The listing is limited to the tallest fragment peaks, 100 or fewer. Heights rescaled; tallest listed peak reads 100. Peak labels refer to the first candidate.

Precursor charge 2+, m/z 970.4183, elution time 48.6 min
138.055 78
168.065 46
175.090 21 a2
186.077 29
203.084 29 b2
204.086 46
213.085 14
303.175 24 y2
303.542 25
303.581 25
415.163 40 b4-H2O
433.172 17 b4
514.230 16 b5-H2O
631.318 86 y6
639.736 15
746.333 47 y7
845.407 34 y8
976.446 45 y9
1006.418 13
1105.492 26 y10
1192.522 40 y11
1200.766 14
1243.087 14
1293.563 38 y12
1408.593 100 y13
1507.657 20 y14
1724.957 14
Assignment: MAETVDTSEMVN(deam)GAAEQR
Est. probability: 0.99
Modifications: deamidation on N12
Chemical formula: C76H126N22O33S2
Error: -4.0 ppm
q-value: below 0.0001
Protein: Spectrin beta chain (SPTBN1, A0A3Q1MXU7)
Measured neutral mass: 1938.822 Da
Stretches of unproven order: M1-A2, E3-T4, G13-E16, Q17-R18

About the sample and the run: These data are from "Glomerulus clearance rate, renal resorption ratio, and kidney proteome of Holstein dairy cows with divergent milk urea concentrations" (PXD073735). The sample comes from Bos taurus. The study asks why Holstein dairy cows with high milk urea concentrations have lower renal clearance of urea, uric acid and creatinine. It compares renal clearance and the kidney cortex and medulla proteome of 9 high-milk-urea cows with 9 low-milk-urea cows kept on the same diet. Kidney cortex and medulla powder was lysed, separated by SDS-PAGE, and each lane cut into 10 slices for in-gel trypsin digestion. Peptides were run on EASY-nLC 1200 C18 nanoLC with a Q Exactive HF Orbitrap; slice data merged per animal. Conditions of this sample: strain: German Holstein; material: kidney cortex and medulla; medium: total mixed ration, 15% crude protein. Enzymatic digestion was performed using trypsin. For these measurements the instrument was Q Exactive HF.